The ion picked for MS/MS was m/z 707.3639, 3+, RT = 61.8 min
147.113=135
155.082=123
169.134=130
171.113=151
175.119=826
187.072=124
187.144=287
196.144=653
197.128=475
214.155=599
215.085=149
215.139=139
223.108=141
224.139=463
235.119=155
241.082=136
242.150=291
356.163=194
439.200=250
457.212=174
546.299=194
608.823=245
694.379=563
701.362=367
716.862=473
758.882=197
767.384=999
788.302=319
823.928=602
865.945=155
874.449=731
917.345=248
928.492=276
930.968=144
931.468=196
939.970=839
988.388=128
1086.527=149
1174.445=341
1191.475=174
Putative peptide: QLMTLTSELSQARDENKR [0.90]
Chemical formula: C86H150N28O32S | Mass error: +0.3 ppm | Explained intensity: 66% | Protein match: Ezrin (EZR, F7BPT4) | Position in protein: 608-625 | Protein's organism: Equus caballus | Neutral mass: 2119.070 Da | Order not fixed by the main ion series: Q1-L2, S7-E8, L9-D14, E15-K17
Peak labels: y1 175.12, internal TL-28 187.14, internal TL-18 197.13, a2 214.16, internal TL 215.14, b2-18 224.14, b2 242.15, b3-17 356.16, b4-17 457.21, y4 546.30, y10(2+) 608.82, parent-18(3+) 701.36, y12(2+) 716.86, y13(2+) 767.38, y14(2+) 823.93, y15-17(2+) 865.95, y15(2+) 874.45, y16-18(2+) 930.97, y16-18(2+)+i 931.47, y16(2+) 939.97, y9-17 1086.53

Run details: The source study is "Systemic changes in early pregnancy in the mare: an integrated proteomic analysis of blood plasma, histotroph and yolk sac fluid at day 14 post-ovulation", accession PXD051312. The sample under study is from Equus caballus. The study examines systemic proteome changes in early equine pregnancy by comparing blood plasma from pregnant and non-pregnant Thoroughbred mares at day 14 after ovulation. Plasma results were aligned with proteomes of uterine fluid (histotroph) and conceptus yolk sac fluid from 14-day pregnant mares. For digestion, trypsin was used. Peptides were fragmented with HCD.